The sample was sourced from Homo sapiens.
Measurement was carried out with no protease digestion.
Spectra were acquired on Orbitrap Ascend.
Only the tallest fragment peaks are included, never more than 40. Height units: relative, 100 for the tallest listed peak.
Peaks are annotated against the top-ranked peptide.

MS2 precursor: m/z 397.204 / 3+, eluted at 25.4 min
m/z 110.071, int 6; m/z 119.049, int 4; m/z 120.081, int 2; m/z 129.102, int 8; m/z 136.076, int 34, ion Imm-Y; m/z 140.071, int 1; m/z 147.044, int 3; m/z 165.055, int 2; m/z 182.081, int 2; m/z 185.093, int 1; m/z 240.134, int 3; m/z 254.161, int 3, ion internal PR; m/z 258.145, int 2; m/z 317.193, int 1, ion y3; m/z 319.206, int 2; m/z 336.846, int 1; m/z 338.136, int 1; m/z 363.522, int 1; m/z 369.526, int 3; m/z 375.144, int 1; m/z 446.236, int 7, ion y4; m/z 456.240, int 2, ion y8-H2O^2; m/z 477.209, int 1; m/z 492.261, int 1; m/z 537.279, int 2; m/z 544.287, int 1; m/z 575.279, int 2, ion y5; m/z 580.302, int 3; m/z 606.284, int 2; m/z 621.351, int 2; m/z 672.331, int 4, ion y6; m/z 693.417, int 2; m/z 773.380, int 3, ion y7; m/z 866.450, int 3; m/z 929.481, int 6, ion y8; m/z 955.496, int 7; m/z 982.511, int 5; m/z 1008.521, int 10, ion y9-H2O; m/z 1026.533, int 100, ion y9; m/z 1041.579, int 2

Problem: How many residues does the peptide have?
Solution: The peptide is 10 residues long.

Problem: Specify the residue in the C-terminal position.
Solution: A (alanine).

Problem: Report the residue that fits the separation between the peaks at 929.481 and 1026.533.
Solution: Observed difference: 97.052. Matching residue: proline (P). Residue mass: 97.053.

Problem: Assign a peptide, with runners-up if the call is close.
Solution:
  YPRTPEERAA (near certain)

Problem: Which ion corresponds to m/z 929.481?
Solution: That's y8 at m/z 929.481, in other words the last 8 residues (RTPEERAA), charge 1+.